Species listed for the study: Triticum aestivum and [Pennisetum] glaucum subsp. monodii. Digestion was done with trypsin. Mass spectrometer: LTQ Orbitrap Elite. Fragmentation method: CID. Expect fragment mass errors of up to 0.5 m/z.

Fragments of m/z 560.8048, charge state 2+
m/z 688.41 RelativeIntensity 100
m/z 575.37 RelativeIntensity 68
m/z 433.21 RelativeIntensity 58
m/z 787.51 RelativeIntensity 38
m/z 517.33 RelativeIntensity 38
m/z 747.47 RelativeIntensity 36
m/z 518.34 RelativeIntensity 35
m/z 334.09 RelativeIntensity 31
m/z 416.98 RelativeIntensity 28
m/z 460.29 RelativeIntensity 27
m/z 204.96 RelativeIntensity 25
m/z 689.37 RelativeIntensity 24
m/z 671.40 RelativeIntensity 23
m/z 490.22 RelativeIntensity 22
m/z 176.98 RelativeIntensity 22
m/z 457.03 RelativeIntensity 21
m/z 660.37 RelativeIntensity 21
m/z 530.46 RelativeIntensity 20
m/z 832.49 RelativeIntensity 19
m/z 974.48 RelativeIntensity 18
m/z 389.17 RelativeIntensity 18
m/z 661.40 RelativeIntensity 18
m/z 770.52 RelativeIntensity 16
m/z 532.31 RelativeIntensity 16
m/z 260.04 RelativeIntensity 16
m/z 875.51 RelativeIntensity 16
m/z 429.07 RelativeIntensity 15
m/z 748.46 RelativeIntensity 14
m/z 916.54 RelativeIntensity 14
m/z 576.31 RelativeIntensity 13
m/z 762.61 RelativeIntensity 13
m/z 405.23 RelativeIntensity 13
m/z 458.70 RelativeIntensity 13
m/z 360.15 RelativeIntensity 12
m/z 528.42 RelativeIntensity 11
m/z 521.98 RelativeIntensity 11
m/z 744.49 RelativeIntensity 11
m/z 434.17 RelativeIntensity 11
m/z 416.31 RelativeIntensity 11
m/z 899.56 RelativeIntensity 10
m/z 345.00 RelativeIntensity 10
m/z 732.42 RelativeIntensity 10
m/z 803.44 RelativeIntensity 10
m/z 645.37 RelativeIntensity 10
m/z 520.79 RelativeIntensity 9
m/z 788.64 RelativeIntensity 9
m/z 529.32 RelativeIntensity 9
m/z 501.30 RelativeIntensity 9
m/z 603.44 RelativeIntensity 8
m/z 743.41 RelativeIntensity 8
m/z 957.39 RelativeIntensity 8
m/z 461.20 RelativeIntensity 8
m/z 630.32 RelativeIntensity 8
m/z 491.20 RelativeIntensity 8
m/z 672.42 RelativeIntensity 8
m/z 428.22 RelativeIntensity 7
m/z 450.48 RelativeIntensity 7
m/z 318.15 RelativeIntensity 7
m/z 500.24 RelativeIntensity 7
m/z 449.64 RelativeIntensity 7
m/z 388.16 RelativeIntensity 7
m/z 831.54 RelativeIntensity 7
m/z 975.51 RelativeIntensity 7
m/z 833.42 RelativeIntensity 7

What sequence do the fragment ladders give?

Precursor neutral mass is 1119.595 Da (m/z 560.8048, charge state 2+).

For the y series, read from the C-terminus and start from water plus a proton (19.018):
y2 318.15: +299.13 = possibly L/I + W
y3 389.17: +71.02 = A
y4 460.29: +71.12 = A
y5 575.37: +115.08 = D
y6 688.41: +113.04 = L/I
y7 787.51: +99.10 = V
y8 916.54: +129.03 = E
Subtract the last y ion from the whole peptide (MH+): 204.06 = possibly C + T, or F + G, or G + M(+15.99)

b series, N-terminal residue first, counted from a proton (1.007):
b2 204.96: +203.95 = possibly C + T, or F + G, or G + M(+15.99)
b3 334.09: +129.13 = E
b4 433.21: +99.12 = V
b(n) 732.42: +299.21 = possibly L/I + W
b(n) 803.44: +71.02 = A
b(n) 974.48: +171.04 = possibly G + N
MH+ - H2O - last b ion: 128.11 = K/Q

Result: {203.95}EVLDAA{171.04}(K/Q), incomplete where a mass is shown. Read L as L or I.

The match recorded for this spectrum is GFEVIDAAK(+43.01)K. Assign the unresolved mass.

203.95: GF, 204.090 by calculation
171.04: K(+43.01), 171.101 by calculation
The whole peptide comes to 1119.592 Da, against 1119.595 measured.

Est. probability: 90%
Interpreted peaks: {"y2": 318.15, "y3": 389.17, "y4": 460.29, "y5": 575.37, "y6": 688.41, "y6^2+": 345.00, "y7": 787.51, "y8": 916.54, "y9^2+": 532.31, "b2": 204.96, "b3": 334.09, "b4": 433.21, "b7": 732.42, "b8": 803.44, "b9": 974.48, "y6-NH3": 671.40, "b9-NH3": 957.39, "a4": 405.23, "b4 iso1": 434.17, "y4 iso1": 461.20, "y5 iso1": 576.31, "y6-NH3 iso1": 672.42, "y6 iso1": 689.37, "y7 iso1": 788.64, "b9 iso1": 975.51}